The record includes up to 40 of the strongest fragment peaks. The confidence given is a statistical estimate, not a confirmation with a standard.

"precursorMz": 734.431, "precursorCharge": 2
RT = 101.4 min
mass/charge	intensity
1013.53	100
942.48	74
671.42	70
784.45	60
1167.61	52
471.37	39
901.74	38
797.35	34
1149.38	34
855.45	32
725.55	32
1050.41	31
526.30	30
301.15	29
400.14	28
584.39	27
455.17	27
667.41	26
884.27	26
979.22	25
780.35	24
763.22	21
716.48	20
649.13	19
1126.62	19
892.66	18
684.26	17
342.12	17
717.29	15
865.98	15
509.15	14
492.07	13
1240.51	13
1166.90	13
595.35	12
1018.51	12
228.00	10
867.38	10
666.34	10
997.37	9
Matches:
1) INNLASALSIAVGPK 0.99
Theoretical neutral mass: 1466.8457 Da
Share of listed intensity explained: 70%
Backbone bonds with an ion: 11 of 14
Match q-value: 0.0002
Source protein: Aciniform spidroin 1A variant 1 (AcSp1A1, A0A8X6WHC4)
Protein positions: 6729-6743
Taxon: Trichonephila clavipes
Precursor neutral mass: 1466.847 Da
Residues whose order the peaks leave open: I1-N2, G13-K15
Annotation: y3 301.15, y4 400.14, y5 471.37, y6 584.39, y7 671.42, y8 784.45, y9 855.45, y10 942.48, y11 1013.53, y12 1126.62, b2 228.00, b3 342.12, b4 455.17, b5 526.30, b7 684.26, b8 797.35, b10 997.37, b12 1167.61, b5-NH3 509.15, b6-H2O 595.35, b7-H2O 666.34, b8-NH3 780.35, b9-NH3 867.38, parent-H2O++ 725.55

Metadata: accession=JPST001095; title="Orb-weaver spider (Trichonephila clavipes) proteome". This one is from Trichonephila clavipes. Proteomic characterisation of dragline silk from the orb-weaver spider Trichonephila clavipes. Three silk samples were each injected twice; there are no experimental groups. Experimental condition: material: dragline silk. Cleavage enzyme: trypsin. The instrument used was LTQ Orbitrap. MS2 resolution: low (0.5 m/z tolerance).